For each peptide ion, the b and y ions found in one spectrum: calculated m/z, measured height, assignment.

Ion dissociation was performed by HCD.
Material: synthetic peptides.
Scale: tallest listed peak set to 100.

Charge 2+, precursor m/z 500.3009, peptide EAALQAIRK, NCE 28
147.113 7 y1
201.087 24 b2
272.124 39 b3
303.214 16 y2
308.200 6 y5(2+)
364.742 20 y6(2+)
385.208 8 b4
400.261 46 y7(2+)
416.298 16 y3
435.780 22 y8(2+)
487.335 64 y4
513.267 4 b5
584.304 3 b6
615.394 100 y5
728.478 49 y6
799.515 42 y7
853.489 7 b8
870.552 3 y8

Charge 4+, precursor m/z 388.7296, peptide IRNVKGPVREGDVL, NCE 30
132.102 20 y1
270.192 2 b2
306.203 2 b5(2+)
334.714 5 b6(2+)
340.886 1 b9(3+)
383.240 1 b7(2+)
383.900 1 b10(3+)
384.235 7 b3
402.907 2 b11(3+)
432.774 1 b8(2+)
441.249 100 b12(3+)
474.272 1 b13(3+)
483.304 14 b4
603.857 1 b11(2+)
611.399 9 b5
661.370 55 b12(2+)
668.420 2 b6

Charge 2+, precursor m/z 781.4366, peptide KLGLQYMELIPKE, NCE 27
148.060 1 y1
242.186 2 b2
276.155 9 y2
299.208 1 b3
352.211 1 b6(2+)
373.208 100 y3
412.292 2 b4
417.731 1 b7(2+)
482.252 1 b8(2+)
486.292 4 y4
538.794 1 b9(2+)
540.350 2 b5
595.336 1 b10(2+)
599.376 1 y5
643.862 1 b11(2+)
703.414 2 b6
707.910 1 b12(2+)
728.419 1 y6
834.454 2 b7
859.459 1 y7
963.497 4 b8
1022.523 2 y8
1076.581 11 b9
1150.581 1 y9
1189.665 44 b10
1263.665 1 y10
1286.718 1 b11
1320.687 2 y11
1433.771 1 y12

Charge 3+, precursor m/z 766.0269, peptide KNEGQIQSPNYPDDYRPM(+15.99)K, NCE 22
355.686 15 y5(2+)
372.188 3 b3
391.201 5 y3
413.200 5 y6(2+)
443.225 4 b8(2+)
519.240 61 y8(2+)
548.773 16 b10(2+)
557.268 8 b5
600.771 23 y9(2+)
630.304 37 b11(2+)
670.352 19 b6
706.319 48 y11(2+)
710.365 9 y5
749.835 33 y12(2+)
793.858 3 b14(2+)
798.410 24 b7
813.865 10 y13(2+)
825.392 4 y6
870.406 10 y14(2+)
885.442 31 b8
934.436 3 y15(2+)
940.419 10 y7
953.440 7 b16(2+)
962.947 9 y16(2+)
1027.468 9 y17(2+)
1037.472 100 y8
1075.484 3 b18(2+)
1084.489 29 y18(2+)
1096.538 27 b10
1200.535 7 y9
1259.601 21 b11
1411.631 4 y11
1498.663 3 y12
1586.708 3 b14

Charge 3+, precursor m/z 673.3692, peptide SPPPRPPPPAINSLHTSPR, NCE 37
175.119 13 y1
185.092 41 b2
268.153 4 b5(2+)
272.172 9 y2
282.145 7 b3
299.159 17 y5(2+)
316.679 22 b6(2+)
355.701 4 y6(2+)
359.204 13 y3
365.206 26 b7(2+)
399.217 5 y7(2+)
413.732 17 b8(2+)
456.238 3 y8(2+)
460.251 35 y4
462.259 7 b9(2+)
497.777 13 b10(2+)
535.299 11 b5
554.319 6 b11(2+)
597.310 46 y5
632.352 6 b6
645.352 12 y12(2+)
654.857 3 b13(2+)
693.878 3 y13(2+)
710.394 16 y6
711.399 8 b14(2+)
729.404 3 b7
742.404 4 y14(2+)
797.426 21 y7
820.455 6 y15(2+)
826.457 3 b8
868.981 26 y16(2+)
911.469 45 y8
917.508 100 y17(2+)
966.034 3 y18(2+)
994.547 34 b10
1024.553 11 y9
1095.591 10 y10
1107.631 7 b11
1192.643 16 y11
1289.696 5 y12
1421.790 3 b14
1483.802 13 y14

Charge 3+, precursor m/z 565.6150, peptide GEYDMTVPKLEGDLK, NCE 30
147.113 14 y1
187.071 45 b2
260.197 50 y2
350.135 2 b3
432.245 5 y4
450.263 38 y8(2+)
465.162 2 b4
499.798 9 y9(2+)
550.322 13 y10(2+)
561.288 8 y5
615.842 34 y11(2+)
673.355 55 y12(2+)
674.372 16 y6
754.887 73 y13(2+)
802.467 6 y7
899.520 100 y8
998.588 12 y9
1099.636 7 y10
1230.676 4 y11

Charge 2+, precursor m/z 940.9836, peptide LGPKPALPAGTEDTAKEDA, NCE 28
268.166 8 b3
396.261 32 b4
462.219 36 y4
493.313 5 b5
533.257 14 y5
564.350 24 b6
624.335 3 b13(2+)
634.304 23 y6
674.859 12 b14(2+)
677.434 100 b7
710.378 5 b15(2+)
743.357 8 y15(2+)
749.331 8 y7
774.425 22 b16(2+)
807.404 4 y16(2+)
838.946 98 b17(2+)
845.524 10 b9
855.931 33 y17(2+)
884.442 17 y18(2+)
896.460 97 b18(2+)
902.546 4 b10
979.421 4 y9
1003.594 6 b11
1036.443 8 y10
1132.636 9 b12
1204.533 77 y12
1247.663 22 b13
1317.617 12 y13
1348.711 10 b14
1388.654 5 y14
1419.748 30 b15
1485.707 67 y15

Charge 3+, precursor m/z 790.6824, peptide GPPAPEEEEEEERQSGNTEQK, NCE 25
147.113 1 y1
155.081 24 b2
252.134 13 b3
253.134 1 y4(2+)
275.171 1 y2
323.171 27 b4
505.262 1 y4
524.263 1 y9(2+)
588.784 2 y10(2+)
717.826 1 y12(2+)
782.348 3 y13(2+)
846.869 1 y14(2+)
847.861 1 b15(2+)
911.390 2 y15(2+)
975.912 1 y16(2+)
1024.438 82 y17(2+)
1048.438 1 b19(2+)
1059.957 15 y18(2+)
1108.483 100 y19(2+)
1112.467 1 b20(2+)